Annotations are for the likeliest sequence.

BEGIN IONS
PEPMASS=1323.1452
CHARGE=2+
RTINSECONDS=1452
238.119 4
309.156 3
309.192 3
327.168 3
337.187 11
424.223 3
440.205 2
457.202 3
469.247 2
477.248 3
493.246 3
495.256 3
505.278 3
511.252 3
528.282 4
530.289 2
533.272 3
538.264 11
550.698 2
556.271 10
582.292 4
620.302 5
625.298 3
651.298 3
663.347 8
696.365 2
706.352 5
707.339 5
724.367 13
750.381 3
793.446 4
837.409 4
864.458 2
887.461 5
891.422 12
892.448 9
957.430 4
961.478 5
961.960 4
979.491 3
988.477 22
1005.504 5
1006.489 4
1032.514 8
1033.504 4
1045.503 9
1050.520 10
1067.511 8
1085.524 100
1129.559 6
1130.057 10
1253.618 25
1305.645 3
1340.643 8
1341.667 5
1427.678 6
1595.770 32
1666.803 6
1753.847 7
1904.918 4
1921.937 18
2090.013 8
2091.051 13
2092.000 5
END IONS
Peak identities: y6 (533.272); y7 +S (620.302); y8 +S (707.339); y10 +PS (891.422); y11 +P (988.477); y12 +P (1085.524); y14 +PA (1253.618); y15 +S (1340.643); y16 +S (1427.678); y18 +PA (1595.770); y19 +A (1666.803); y20 +S (1753.847); y22 +PA (1921.937); y22(2+) (961.478); y24 +PA (2090.013); y24(2+) (1045.503); y26(2+) +PA (1129.559); b7 (556.271); b9 +PA (724.367); b11 +PA (892.448); b12 +S (979.491); b13 +A (1050.520); b16 +PAS (1305.645); y12-18 (1067.511); y22-17 (1904.918); b7-18 (538.264); b9-18 (706.352); b13-18 (1032.514); a7 (528.282); a9 (696.365); a11 (864.458); internal-APAS (327.168); internal-PAPA (337.187); internal-PAPAS (424.223); internal-PAPASA (495.256); internal-PAPAPA (505.278); internal-PASSPA (511.252); y26(2+)+i (1130.057)
Putative IDs: {"VGSGSPAPAPASAPASSPAPPPSSSGNSGAK": "near certain, 99%"}
Mods: none | Backbone bonds with an ion: 15 of 30 | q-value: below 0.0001 | Protein's organism: Gibberella zeae

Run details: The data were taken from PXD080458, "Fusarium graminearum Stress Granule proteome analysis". The analysed material came from Fusarium graminearum. Experimental condition: extract: stress granule-enriched fraction. Peptides were generated by digestion with trypsin. Instrument = Q Exactive.